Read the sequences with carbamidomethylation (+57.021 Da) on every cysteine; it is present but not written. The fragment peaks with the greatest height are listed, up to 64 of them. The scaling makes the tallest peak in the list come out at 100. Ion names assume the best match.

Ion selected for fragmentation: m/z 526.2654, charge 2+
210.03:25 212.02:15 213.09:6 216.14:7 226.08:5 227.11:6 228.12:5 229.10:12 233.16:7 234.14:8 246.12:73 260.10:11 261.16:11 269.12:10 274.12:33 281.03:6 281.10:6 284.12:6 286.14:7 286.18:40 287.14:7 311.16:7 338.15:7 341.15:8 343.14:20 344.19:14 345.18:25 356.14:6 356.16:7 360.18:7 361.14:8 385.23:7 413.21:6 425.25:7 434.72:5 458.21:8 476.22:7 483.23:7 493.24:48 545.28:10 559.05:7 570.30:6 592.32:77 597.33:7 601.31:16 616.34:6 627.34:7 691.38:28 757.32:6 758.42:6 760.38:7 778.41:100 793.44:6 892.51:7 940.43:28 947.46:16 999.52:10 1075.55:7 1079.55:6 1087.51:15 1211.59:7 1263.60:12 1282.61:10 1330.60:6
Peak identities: 778.41 -> y7 | 592.32 -> y5 | 246.12 -> a2 | 493.24 -> y4 | 286.18 -> internal-SVV | 274.12 -> b2 | 691.38 -> y6 | 345.18 -> y3-NH3 | 343.14 -> b3-H2O | 947.46 -> y8-NH3 | 344.19 -> y3-H2O | 234.14 -> y2 | 361.14 -> b3 | 216.14 -> y2-H2O
Proposed peptides: {"SWSVVMQSK": "99%"}
Mods: none | Molecular formula: C46H74N12O14S | Calculated mass: 1050.5168 Da | Intensity explained: 54% | Backbone bonds with an ion: 5 of 8 | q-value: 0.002 | Organism: Saccharomyces cerevisiae | Precursor neutral mass: 1050.516 Da | Residues the ladder does not order: S1-W2, M6-Q7, S8-K9

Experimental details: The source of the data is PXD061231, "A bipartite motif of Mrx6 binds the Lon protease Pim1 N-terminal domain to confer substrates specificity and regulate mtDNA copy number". In terms of species, the sample is from Saccharomyces cerevisiae. Digestion: trypsin. Tandem mass spectra were obtained on impact II. Multiply charged fragments may be listed at their singly charged m/z, since the data were charge-deconvoluted.